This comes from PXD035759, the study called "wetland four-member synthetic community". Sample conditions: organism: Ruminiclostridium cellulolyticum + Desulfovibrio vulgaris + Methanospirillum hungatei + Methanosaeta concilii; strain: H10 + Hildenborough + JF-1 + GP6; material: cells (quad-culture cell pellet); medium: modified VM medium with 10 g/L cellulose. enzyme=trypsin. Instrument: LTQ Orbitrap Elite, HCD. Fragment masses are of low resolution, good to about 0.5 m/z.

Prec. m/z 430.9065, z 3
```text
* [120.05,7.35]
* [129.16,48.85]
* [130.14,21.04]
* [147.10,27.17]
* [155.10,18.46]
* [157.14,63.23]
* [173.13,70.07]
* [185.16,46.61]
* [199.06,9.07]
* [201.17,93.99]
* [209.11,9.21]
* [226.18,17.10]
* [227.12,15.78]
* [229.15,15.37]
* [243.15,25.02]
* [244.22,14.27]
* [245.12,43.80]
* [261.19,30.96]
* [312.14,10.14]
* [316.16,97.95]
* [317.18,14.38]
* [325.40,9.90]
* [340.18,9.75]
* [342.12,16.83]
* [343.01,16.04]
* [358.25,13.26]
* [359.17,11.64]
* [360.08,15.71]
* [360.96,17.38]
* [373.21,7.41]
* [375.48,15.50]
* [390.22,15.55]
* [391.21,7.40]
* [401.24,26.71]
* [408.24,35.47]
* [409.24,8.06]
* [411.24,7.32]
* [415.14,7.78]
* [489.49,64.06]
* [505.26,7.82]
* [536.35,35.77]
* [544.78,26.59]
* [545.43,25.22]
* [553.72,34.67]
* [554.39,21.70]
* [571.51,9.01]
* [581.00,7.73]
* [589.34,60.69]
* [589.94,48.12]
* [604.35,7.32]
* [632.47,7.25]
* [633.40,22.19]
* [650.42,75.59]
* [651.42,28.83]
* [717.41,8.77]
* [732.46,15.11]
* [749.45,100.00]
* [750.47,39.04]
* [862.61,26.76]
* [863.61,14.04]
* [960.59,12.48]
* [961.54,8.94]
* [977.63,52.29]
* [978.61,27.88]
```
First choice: IAEDIVNKFNK
Assignment confidence: firm
PTMs: none | Chemical formula: C58H95N15O18 | Calculated mass: 1289.6980 Da | Mass error: -0.2 ppm | Intensity explained: 58% | Backbone bonds with an ion: 10 of 10 | From protein: Arginine repressor (argR, B8I3A2) | Location: 136-146 | Species: Ruminiclostridium cellulolyticum | Measured neutral mass: 1289.698 Da | Stretches of unproven order: none
What each peak is:
```text
* [120.05,7.35] imm F
* [129.16,48.85] y1-H2O
* [130.14,21.04] ?
* [147.10,27.17] y1
* [155.10,18.46] ?
* [157.14,63.23] a2
* [173.13,70.07] ?
* [185.16,46.61] b2
* [199.06,9.07] ?
* [201.17,93.99] ?
* [209.11,9.21] ?
* [226.18,17.10] ?
* [227.12,15.78] ?
* [229.15,15.37] ?
* [243.15,25.02] y2-H2O
* [244.22,14.27] ?
* [245.12,43.80] ?
* [261.19,30.96] y2
* [312.14,10.14] ?
* [316.16,97.95] ?
* [317.18,14.38] ?
* [325.40,9.90] ?
* [340.18,9.75] ?
* [342.12,16.83] ?
* [343.01,16.04] ?
* [358.25,13.26] ?
* [359.17,11.64] ?
* [360.08,15.71] ?
* [360.96,17.38] ?
* [373.21,7.41] ?
* [375.48,15.50] y6^2+
* [390.22,15.55] y3-H2O
* [391.21,7.40] ?
* [401.24,26.71] a4
* [408.24,35.47] y3
* [409.24,8.06] y3 13C
* [411.24,7.32] b4-H2O
* [415.14,7.78] ?
* [489.49,64.06] y8^2+
* [505.26,7.82] ?
* [536.35,35.77] y4
* [544.78,26.59] y9-H2O^2+
* [545.43,25.22] ?
* [553.72,34.67] y9^2+
* [554.39,21.70] ?
* [571.51,9.01] ?
* [581.00,7.73] ?
* [589.34,60.69] y10^2+
* [589.94,48.12] ?
* [604.35,7.32] ?
* [632.47,7.25] ?
* [633.40,22.19] y5-NH3
* [650.42,75.59] y5
* [651.42,28.83] y5 13C
* [717.41,8.77] ?
* [732.46,15.11] y6-NH3
* [749.45,100.00] y6
* [750.47,39.04] y6 13C
* [862.61,26.76] y7
* [863.61,14.04] y7 13C
* [960.59,12.48] y8-NH3
* [961.54,8.94] y8-NH3 13C
* [977.63,52.29] y8
* [978.61,27.88] y8 13C
```